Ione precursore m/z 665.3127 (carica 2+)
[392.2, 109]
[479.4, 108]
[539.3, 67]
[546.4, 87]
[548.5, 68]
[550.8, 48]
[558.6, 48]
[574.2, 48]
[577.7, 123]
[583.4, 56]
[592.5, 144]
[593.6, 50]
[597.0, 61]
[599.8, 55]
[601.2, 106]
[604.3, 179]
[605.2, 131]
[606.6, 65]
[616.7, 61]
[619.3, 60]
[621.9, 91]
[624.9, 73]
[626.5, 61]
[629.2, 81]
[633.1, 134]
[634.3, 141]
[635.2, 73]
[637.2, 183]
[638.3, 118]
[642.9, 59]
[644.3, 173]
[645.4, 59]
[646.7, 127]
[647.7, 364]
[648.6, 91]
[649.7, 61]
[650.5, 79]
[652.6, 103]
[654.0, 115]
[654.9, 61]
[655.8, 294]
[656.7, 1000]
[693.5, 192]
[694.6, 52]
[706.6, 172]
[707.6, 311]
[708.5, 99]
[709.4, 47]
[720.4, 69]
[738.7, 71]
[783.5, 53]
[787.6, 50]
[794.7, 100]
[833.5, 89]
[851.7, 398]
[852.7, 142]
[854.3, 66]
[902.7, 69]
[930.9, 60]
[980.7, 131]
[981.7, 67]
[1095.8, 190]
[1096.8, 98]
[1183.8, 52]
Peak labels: 392.2 y4; 479.4 b4; 548.5 y11++; 592.5 y6; 593.6 y6 M+1; 619.3 b6-H2O; 656.7 prec-H2O++; 693.5 y7; 694.6 y7 M+1; 720.4 b7-H2O; 794.7 y8; 833.5 y9-H2O; 851.7 y9; 852.7 y9 M+1; 980.7 y10; 981.7 y10 M+1; 1095.8 y11; 1096.8 y11 M+1; 1183.8 b12
Plausible peptides: {"FSDEGTTSISGTK": "99%"}
Chemical formula: C55H88N14O24
Calculated mass: 1328.6096 Da
Precursor error: +0.9 ppm
Explained intensity: 40%
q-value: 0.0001
Measured neutral mass: 1328.611 Da

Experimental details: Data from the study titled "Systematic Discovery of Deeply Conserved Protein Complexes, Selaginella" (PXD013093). Sample: Selaginella moellendorffii. Recorded for this sample: run type: fraction series; material: green tissue; extract: native protein extract, size exclusion chromatography; fraction: SEC fraction 26. Enzyme: trypsin. Instrument = Orbitrap Fusion Lumos. The fragment scans are low resolution (about ±0.5 m/z).